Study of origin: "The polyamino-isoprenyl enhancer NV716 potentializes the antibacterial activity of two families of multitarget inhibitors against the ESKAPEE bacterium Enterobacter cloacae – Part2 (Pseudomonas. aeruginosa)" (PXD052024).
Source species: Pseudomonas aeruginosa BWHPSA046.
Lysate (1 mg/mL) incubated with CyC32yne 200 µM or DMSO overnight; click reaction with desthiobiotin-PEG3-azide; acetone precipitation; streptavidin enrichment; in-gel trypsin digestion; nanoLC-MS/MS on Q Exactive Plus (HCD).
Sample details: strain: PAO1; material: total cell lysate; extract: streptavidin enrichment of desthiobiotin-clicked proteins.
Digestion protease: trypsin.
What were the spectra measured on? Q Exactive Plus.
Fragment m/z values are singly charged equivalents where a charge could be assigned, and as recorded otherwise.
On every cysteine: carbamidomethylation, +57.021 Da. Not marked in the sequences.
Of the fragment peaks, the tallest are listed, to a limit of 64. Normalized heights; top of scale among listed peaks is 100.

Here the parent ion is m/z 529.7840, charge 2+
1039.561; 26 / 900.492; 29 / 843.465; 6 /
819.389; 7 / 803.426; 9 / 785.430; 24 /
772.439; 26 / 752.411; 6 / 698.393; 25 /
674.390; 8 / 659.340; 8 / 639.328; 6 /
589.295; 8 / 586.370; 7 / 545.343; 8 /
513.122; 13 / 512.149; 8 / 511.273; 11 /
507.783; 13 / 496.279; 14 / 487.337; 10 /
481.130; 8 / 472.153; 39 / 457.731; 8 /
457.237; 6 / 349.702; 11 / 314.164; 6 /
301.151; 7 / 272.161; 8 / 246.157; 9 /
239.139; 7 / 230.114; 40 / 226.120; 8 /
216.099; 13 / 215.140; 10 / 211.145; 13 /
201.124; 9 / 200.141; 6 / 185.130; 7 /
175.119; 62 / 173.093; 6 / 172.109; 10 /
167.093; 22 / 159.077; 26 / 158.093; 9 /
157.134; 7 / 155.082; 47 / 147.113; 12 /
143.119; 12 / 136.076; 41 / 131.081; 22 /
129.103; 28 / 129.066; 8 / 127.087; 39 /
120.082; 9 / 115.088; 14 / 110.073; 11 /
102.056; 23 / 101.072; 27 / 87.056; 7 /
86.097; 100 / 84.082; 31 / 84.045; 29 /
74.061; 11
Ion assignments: {"175.12": "y1", "246.16": "y2", "586.37": "y5", "772.44": "y7", "843.47": "y8", "900.49": "y9", "159.08": "b2", "216.10": "b3", "158.09": "y1-NH3", "131.08": "a2", "84.05": "immonium Q-NH3", "86.10": "immonium L/I", "101.07": "immonium Q"}
Interpretation: SAGAS[Formyl]AQLVAR 0.90
Mods: formylation on S5
Molecular formula: C43H75N15O16
Monoisotopic mass: 1057.5516 Da
Error: +1.7 ppm
Explained intensity: 33%
Bond coverage: 6 of 10
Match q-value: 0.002
Organism: Pseudomonas aeruginosa
Measured neutral mass: 1057.553 Da
Stretches of unproven order: S1-A2, S5-A6, Q7-V9